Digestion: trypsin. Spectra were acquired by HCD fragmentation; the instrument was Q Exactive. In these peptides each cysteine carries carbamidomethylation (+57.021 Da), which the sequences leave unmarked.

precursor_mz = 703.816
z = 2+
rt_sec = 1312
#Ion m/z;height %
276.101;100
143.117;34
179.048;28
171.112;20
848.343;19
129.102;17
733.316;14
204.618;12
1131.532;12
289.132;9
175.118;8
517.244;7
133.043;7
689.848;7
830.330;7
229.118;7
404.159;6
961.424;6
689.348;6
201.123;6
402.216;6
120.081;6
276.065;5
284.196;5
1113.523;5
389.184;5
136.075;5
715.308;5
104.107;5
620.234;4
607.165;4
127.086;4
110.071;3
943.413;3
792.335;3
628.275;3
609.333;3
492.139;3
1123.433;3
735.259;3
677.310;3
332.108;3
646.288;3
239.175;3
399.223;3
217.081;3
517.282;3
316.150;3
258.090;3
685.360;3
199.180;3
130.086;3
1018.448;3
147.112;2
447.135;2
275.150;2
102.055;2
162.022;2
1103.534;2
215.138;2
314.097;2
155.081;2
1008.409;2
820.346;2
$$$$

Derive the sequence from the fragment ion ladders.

A neutral mass of 1405.617 Da follows from the precursor at m/z 703.816 with charge 2+.

Stepping through the y ions from the C-terminus, beginning from water plus a proton (19.018):
y1 179.048: +160.030 = C(+57.02)
y2 276.101: +97.053 = P
y3 389.184: +113.083 = L/I
y4 517.282: +128.098 = K
y5 677.310: +160.028 = C(+57.02)
y6 792.335: +115.025 = D
y8 1008.409: +216.074 = a gap that fits D + T, or E + S (order open)
y9 1123.433: +115.024 = D
The last y ion falls 283.19 short of MH+, which corresponds to residues left unassigned

b series, N-terminal end first, starting from the mass of a proton (1.007):
b2 171.112: +170.105 = a gap that fits A + V, or G + L/I (order open)
b3 284.196: +113.084 = L/I
b4 399.223: +115.027 = D
b? 1018.448: +619.225 = residues left unassigned
b? 1131.532: +113.084 = L/I
Subtract the last b ion from the whole peptide (MH+, less water): 257.08 = a gap that fits C(+57.02) + P, or E + Q (order open)

Result: (170.105 Da)LD(216.074 Da)DCKLPC, incomplete where a mass is shown. L stands for leucine or isoleucine, which have the same mass.

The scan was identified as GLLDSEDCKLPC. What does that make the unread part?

Gap 170.105 -> GL (170.106)
Gap 216.074 -> SE (216.075)
The peptide's calculated mass is 1405.622 Da.

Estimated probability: 0.99
Fragment assignments: 102.055 [imm E], 133.043 [imm C(cam)], 143.117 [a2], 171.112 [b2], 179.048 [y1], 201.123 [internal-LD-CO], 217.081 [internal-SE], 229.118 [internal-LD], 258.090 [y2-H2O], 276.065 [internal-DC], 276.101 [y2], 284.196 [b3], 289.132 [internal-CK], 314.097 [internal-DSE-H2O], 316.150 [internal-LDS], 332.108 [internal-DSE], 389.184 [y3], 399.223 [b4], 402.216 [internal-CKL], 404.159 [internal-DCK], 447.135 [internal-DSED], 492.139 [internal-SEDC], 517.244 [internal-DCKL], 517.282 [y4], 677.310 [y5], 792.335 [y6], 1008.409 [y8], 1018.448 [b9], 1103.534 [a10], 1113.523 [b10-H2O], 1123.433 [y9], 1131.532 [b10]